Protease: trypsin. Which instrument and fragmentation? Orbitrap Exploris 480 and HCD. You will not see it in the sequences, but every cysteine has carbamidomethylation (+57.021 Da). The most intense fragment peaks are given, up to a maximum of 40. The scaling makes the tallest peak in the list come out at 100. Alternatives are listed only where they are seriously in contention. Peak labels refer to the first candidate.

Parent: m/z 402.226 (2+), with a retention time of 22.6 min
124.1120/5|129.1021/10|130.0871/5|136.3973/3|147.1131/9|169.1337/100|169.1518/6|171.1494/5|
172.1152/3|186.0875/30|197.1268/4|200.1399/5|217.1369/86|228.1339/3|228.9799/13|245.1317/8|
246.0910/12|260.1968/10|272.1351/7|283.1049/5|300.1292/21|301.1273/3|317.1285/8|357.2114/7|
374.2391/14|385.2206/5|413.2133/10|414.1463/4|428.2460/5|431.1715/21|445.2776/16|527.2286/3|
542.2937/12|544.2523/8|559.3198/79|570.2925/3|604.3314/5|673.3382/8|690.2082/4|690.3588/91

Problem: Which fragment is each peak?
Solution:
  147.1131 y1
  260.1968 y2
  374.2391 y3
  445.2776 y4
  559.3198 y5
  690.3588 y6
  245.1317 b2
  544.2523 b5
  129.1021 y1-H2O
  130.0871 y1-NH3
  357.2114 y3-NH3
  428.2460 y4-NH3
  542.2937 y5-NH3
  673.3382 y6-NH3
  527.2286 b5-NH3
  217.1369 a2
  186.0875 internal NA
  200.1399 internal NI-CO
  228.1339 internal NI
  246.0910 internal MN
  300.1292 internal NAN
  317.1285 internal MNA
  413.2133 internal NANI
  431.1715 internal MNAN

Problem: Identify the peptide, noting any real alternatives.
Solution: IMNANIK
Probability: 99%
Not ruled out: none close

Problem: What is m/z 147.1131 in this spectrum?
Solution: m/z 147.1131, ion y1, the last residue (K), charge 1+.

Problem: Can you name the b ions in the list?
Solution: b2 and b5.

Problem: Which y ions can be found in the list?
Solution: y1, y2, y3, y4, y5 and y6.